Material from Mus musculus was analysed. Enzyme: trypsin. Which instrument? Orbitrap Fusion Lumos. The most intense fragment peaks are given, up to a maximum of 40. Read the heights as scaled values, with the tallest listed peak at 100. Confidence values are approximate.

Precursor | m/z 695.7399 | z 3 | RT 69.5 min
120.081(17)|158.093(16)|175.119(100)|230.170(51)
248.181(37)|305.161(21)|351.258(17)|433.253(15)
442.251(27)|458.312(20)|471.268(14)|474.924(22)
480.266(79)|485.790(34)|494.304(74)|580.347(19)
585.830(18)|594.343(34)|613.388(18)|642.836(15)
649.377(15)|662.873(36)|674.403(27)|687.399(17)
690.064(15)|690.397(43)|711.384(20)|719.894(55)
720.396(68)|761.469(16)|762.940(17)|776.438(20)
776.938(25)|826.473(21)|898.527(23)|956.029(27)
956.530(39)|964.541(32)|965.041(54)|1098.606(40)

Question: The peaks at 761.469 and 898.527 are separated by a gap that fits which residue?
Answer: Observed difference: 137.058. Matching residue: histidine (H). Residue mass: 137.059.

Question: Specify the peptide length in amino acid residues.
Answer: Peptide length = 13 residues.

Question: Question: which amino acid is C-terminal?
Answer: Arginine, written R.

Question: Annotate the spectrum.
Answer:
- immonium F, 120.081
- y1-NH3, 158.093
- y1, 175.119
- intact tag, 230.170
- y2-NH3, 305.161
- b4-NH3^2, 485.790
- b4^2, 494.304
- b6-NH3^2, 585.830
- b6^2, 594.343
- b7^2, 662.873
- parent-NH3^3, 690.064
- b8-NH3^2, 711.384
- b8^2, 719.894
- b8^2 isotope, 720.396
- y6, 761.469
- b9^2, 776.438
- b9^2 isotope, 776.938
- y7, 898.527
- y9, 1098.606

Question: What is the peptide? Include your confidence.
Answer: {"[TMT6plex]-K[TMT6plex]REDAEHNLVLFR": "very high, 99%"}

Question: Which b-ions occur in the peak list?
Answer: b4, b6, b7, b8 and b9.

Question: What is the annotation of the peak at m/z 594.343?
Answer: m/z 594.343 represents b6^2, namely the first 6 residues (KREDAE), charge 2+.

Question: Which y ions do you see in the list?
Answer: y1, y6, y7 and y9.